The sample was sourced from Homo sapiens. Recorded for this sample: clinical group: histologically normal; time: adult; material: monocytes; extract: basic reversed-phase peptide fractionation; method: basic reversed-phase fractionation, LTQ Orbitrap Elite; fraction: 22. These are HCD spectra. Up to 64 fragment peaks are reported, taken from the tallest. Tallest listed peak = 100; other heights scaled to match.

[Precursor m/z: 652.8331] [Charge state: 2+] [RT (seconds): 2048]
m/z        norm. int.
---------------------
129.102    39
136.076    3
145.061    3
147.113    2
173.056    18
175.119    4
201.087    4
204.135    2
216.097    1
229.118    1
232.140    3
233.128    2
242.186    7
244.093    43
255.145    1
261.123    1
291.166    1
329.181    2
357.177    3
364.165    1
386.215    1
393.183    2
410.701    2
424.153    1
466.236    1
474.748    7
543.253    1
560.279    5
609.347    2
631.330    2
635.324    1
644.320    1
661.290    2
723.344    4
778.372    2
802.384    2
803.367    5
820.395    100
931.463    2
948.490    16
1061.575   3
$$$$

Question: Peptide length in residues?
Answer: Its length is 12 residues.

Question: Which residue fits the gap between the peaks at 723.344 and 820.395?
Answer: Gap: 97.051 | Match: proline (P) | Residue mass: 97.053

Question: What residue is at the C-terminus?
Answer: R (arginine).

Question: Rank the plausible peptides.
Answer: (+43.01)-EALKPYSSGGPR 0.99

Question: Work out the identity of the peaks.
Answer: 175.119 -> y1+ | 386.215 -> y4+ | 560.279 -> y6+ | 723.344 -> y7+ | 820.395 -> y8+ | 410.701 -> y8++ | 948.490 -> y9+ | 474.748 -> y9++ | 1061.575 -> y10+ | 173.056 -> b1+ | 244.093 -> b2+ | 357.177 -> b3+ | 255.145 -> y2-NH3+ | 543.253 -> y6-NH3+ | 802.384 -> y8-H2O+ | 803.367 -> y8-NH3+ | 931.463 -> y9-NH3+ | 466.236 -> y9-NH3++ | 145.061 -> a1+ | 216.097 -> a2+ | 329.181 -> a3+ | 644.320 -> precursor-NH3++ | 233.128 -> int(PY-CO) | 242.186 -> int(LK) | 261.123 -> int(PY) | 136.076 -> Imm-Y